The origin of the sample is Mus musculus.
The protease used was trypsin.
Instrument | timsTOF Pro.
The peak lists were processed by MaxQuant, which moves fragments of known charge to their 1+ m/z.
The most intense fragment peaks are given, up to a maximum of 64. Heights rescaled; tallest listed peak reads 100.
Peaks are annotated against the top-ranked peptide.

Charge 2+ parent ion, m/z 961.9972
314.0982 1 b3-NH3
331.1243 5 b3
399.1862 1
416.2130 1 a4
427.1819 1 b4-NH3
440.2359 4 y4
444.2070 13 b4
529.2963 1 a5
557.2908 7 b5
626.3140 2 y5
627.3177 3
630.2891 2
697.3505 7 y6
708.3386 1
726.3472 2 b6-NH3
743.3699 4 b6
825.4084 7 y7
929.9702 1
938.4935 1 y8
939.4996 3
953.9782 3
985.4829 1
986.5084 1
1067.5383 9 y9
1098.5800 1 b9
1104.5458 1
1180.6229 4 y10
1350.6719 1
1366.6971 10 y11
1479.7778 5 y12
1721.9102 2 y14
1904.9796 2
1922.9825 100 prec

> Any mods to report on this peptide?
No reportable modification.

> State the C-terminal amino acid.
Arginine, i.e. R.

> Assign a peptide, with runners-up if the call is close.
SNELIWLELQAWHAGR
ID confidence: secure, 99%
Alternative assignments: none found